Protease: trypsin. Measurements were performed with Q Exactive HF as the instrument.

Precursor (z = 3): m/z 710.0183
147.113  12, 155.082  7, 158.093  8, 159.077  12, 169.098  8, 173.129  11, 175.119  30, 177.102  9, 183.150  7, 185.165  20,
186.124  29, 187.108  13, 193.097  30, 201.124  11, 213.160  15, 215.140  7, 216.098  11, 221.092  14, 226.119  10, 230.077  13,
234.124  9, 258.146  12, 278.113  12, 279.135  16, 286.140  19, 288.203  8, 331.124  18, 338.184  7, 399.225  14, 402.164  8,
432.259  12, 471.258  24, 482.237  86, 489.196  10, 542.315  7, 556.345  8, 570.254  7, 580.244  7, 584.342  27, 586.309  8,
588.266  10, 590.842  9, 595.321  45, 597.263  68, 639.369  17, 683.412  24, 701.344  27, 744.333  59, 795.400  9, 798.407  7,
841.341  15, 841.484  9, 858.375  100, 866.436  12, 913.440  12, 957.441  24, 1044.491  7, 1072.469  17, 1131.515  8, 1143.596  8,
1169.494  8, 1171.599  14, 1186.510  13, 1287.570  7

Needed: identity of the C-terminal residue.
Arginine [R].

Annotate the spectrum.
y1 at 175.119; y2 at 338.184; y4 at 482.237; y5 at 597.263; y6 at 744.333; y7 at 858.375; y8 at 957.441; y9 at 1072.469; y10 at 1186.510; y11 at 1287.570; b2 at 186.124; b5 at 471.258; b6 at 584.342; b7 at 683.412; b9 at 841.484; b12 at 1171.599; b12++ at 586.309; y1-NH3 at 158.093; y5-NH3 at 580.244; y7-NH3 at 841.341; y10-NH3 at 1169.494; b2-NH3 at 169.098; a6 at 556.345; a12 at 1143.596; internal-SA at 159.077; internal-VI-CO at 185.165; internal-VS at 187.108; internal-VI at 213.160; internal-TN at 216.098; internal-ND at 230.077; internal-VSA at 258.146; internal-DAV at 286.140; internal-TND at 331.124; internal-DAVI at 399.225; internal-ATND at 402.164

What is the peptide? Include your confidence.
GKDAVIVSATNDVNFDGSYR
P(correct): 0.99

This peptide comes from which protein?
Endocuticle structural glycoprotein Abd-3 (Abd-3, A0A222NTA2, Locusta migratoria), residues 13 to 32.

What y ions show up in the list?
y1, y2, y4, y5, y6, y7, y8, y9, y10 and y11.

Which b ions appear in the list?
b2, b5, b6, b7, b9 and b12.

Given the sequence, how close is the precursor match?
Calc. m/z 710.0150, error +4.6 ppm.